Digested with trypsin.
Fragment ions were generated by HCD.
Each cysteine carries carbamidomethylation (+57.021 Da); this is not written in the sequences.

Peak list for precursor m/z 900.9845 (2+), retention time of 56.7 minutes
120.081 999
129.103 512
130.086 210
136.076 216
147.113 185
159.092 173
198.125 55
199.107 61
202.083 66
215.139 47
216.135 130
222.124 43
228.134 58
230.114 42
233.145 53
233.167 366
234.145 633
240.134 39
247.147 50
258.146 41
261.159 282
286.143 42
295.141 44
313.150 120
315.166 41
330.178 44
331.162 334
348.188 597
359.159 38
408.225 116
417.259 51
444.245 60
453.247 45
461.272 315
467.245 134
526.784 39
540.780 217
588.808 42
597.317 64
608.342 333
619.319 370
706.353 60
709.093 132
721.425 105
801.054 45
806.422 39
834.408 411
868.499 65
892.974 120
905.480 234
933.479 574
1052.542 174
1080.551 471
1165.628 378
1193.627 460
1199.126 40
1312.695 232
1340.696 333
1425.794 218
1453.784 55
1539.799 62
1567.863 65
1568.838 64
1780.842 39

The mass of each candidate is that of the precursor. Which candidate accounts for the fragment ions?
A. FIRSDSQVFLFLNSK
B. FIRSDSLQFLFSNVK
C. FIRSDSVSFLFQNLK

A, that is, FIRSDSQVFLFLNSK. How many b and y ions match? 20 for A, 5 for B and 5 for C.

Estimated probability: 0.99
Ions assigned: 120.081 [Imm-F], 129.103 [y1-18], 130.086 [y1-17], 147.113 [y1], 202.083 [int(NS)], 216.135 [y2-18], 228.134 [int(QV)], 233.167 [a2], 234.145 [y2], 261.159 [b2], 315.166 [int(SQV)], 330.178 [y3-18], 331.162 [y3-17], 348.188 [y3], 408.225 [int(FLF)], 417.259 [b3], 444.245 [y4-17], 461.272 [y4], 467.245 [b8^2], 540.780 [b9^2], 588.808 [b10-17^2], 597.317 [b10^2], 608.342 [y5], 619.319 [b5], 706.353 [b6], 721.425 [y6], 834.408 [b7], 868.499 [y7], 905.480 [a8], 933.479 [b8], 1080.551 [b9], 1165.628 [y10-17], 1193.627 [b10], 1340.696 [b11], 1425.794 [a12], 1453.784 [b12]